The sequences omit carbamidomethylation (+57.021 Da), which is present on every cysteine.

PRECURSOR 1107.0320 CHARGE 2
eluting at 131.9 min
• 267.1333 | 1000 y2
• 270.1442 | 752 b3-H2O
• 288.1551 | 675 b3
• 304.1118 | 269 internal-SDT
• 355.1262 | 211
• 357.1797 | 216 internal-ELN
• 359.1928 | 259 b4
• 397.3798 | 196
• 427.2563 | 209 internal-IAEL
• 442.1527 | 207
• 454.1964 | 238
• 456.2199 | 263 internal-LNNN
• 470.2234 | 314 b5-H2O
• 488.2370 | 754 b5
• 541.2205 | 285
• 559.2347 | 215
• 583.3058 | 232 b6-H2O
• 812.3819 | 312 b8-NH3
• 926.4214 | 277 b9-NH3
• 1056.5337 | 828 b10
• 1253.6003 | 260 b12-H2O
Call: SSIAELNNNIQSVSDTSSVTF (90%)
Mods: none | Formula: C92H149N25O38 | Calculated mass: 2212.0495 Da | Precursor mass error: -0.0 ppm | Explained intensity: 83% | Termini: one end was not made by the enzyme | Order not fixed by the main ion series: S1-I3, L6-I10, Q11-V19, T20-F21

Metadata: Digest: trypsin. The measurements were made on Q Exactive Plus.